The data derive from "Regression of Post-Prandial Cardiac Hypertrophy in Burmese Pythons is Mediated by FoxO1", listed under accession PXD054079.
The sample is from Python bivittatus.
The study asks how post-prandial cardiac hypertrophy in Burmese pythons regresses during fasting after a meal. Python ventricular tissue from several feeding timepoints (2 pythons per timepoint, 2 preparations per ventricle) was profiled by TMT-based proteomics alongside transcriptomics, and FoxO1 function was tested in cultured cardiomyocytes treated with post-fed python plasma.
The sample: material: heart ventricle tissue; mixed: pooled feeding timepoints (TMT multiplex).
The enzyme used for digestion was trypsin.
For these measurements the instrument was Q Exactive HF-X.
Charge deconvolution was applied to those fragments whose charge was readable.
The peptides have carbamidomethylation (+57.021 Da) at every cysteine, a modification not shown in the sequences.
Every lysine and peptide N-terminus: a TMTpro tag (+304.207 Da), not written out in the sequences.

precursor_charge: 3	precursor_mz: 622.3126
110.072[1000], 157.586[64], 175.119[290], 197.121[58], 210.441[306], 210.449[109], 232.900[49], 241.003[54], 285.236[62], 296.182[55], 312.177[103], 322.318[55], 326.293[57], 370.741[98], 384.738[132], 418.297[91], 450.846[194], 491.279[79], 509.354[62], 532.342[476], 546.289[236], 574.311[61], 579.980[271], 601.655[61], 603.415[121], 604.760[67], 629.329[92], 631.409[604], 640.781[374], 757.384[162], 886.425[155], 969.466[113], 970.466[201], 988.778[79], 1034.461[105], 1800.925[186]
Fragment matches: y1 at 175.119, y2 at 312.177, y4 at 546.289, b1 at 418.297, b2 at 532.342, b3 at 631.409, b4++ at 384.738, y5-CH4SO at 629.329, y6-CH4SO at 757.384, y7-CH4SO at 886.425, a3 at 603.415, imm. H at 110.072
Top candidate: LNVHM[Oxidation]EQM[Oxidation]PHHR
ID confidence: firm
PTMs: oxidation on M5 and oxidation on M8; Error: +0.1 ppm; Explained intensity: 55%; Protein: Selenoprotein T (SELENOT, A0A9F2RD18); Protein positions: 183-194; Organism: Python bivittatus; Observed mass: 1863.916 Da; Order not fixed by the main ion series: M5-M8, P9-H10